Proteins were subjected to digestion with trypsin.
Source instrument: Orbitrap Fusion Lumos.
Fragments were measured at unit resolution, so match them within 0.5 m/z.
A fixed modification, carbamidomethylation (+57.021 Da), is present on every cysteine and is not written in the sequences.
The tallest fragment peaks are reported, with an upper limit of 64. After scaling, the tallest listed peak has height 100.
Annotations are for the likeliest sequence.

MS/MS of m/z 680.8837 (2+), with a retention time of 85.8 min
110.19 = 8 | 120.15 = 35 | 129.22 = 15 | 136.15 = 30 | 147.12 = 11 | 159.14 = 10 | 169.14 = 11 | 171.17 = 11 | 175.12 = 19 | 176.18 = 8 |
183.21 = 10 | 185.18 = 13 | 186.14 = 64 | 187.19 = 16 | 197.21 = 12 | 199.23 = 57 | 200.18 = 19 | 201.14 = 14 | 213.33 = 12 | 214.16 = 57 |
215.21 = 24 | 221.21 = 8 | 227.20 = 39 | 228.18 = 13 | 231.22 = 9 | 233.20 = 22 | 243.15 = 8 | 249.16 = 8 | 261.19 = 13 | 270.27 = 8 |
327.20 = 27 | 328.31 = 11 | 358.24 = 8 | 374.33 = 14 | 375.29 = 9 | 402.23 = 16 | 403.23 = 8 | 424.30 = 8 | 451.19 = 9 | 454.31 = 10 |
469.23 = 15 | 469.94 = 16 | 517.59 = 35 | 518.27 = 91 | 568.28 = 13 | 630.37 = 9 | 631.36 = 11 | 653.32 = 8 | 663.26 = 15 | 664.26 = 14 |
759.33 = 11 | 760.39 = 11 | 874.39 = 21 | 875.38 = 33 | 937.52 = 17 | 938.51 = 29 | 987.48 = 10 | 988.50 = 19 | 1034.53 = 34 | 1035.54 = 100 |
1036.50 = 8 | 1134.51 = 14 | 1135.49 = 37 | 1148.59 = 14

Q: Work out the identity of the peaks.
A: 175.12 y1 +R, 451.19 y3 +IY, 937.52 y7, 469.23 y7²⁺, 1034.53 y8 +P, 518.27 y8²⁺, 214.16 b2 +NV, 327.20 b3 +L, 424.30 b4 +P, 186.14 a2, 120.15 imm(F), 136.15 imm(Y)

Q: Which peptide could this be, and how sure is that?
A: NVLPPFIEIYR (98%)

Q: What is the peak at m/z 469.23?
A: The ion at m/z 469.23 is y7²⁺, corresponding to the last 7 residues (PFIEIYR), charge 2+.